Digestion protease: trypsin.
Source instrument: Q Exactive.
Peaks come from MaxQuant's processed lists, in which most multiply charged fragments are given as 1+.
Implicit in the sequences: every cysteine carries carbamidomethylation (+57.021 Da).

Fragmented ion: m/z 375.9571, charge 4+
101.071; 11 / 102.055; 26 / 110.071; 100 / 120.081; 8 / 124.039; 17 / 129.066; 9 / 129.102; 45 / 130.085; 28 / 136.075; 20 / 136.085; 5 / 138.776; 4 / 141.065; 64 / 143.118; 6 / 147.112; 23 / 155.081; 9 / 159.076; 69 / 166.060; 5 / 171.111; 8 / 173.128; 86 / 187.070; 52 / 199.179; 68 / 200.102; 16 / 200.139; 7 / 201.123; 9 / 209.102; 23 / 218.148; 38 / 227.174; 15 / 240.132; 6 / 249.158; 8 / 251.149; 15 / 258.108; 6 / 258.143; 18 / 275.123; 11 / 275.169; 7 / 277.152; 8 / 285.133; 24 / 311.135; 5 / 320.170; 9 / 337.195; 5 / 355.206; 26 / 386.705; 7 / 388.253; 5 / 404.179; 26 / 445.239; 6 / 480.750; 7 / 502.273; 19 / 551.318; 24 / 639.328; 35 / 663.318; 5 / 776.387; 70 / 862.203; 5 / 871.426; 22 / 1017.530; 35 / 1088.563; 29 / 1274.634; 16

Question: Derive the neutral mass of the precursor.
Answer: 1499.799 Da, from (m/z − 1.00728) × 4.

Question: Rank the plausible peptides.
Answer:
- ILGEAGAIHHFHAK - 0.99

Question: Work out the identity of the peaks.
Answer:
- 110.071: immonium H
- 776.387: y6+
- 159.076: internal GE-CO
- 199.179: a2+
- 187.070: internal GE
- 129.102: y1-H2O+
- 218.148: y2+
- 1017.530: y9+
- 639.328: y5+
- 1088.563: y10+
- 130.085: y1-NH3+
- 355.206: y3+
- 102.055: immonium E
- 285.133: internal HF
- 147.112: y1+
- 209.102: internal HA
- 502.273: y4+
- 200.102: internal AGA
- 1274.634: y12+
- 251.149: internal IH
- 227.174: b2+
- 101.071: internal AG-CO
- 275.123: internal HH
- 129.066: internal AG
- 201.123: y2-NH3+
- 320.170: y5++
- 120.081: immonium F
- 171.111: internal LG
- 200.139: y2-H2O+
- 258.108: internal GEA
- 445.239: y7++
- 143.118: internal LG-CO
- 337.195: y3-H2O+

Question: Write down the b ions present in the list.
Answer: b2.

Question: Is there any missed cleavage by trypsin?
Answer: None were missed.

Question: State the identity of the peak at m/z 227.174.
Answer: The m/z 227.174 peak is b2+, meaning the first 2 residues (IL), charge 1+.

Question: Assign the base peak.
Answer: For m/z 110.071, the assignment is immonium H: the immonium ion of histidine.